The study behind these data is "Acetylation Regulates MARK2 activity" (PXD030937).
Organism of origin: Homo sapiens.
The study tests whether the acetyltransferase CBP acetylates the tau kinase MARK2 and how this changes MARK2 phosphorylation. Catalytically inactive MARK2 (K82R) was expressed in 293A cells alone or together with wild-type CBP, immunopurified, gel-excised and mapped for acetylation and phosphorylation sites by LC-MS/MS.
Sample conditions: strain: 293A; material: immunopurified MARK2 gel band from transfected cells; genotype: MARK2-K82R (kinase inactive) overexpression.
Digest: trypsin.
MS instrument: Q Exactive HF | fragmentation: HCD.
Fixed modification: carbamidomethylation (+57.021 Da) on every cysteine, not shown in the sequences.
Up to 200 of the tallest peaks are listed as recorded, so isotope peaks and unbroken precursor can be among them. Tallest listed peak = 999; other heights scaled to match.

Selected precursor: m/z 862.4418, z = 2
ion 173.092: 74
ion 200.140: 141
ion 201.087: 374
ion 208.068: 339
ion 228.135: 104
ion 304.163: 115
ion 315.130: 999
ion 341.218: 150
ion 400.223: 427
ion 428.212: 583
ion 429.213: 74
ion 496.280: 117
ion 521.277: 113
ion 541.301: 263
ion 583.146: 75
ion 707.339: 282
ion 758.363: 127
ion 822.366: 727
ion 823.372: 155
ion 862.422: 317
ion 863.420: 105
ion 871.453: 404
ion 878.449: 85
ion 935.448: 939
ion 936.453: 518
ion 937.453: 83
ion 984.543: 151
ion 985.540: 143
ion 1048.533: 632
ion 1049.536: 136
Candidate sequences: unassigned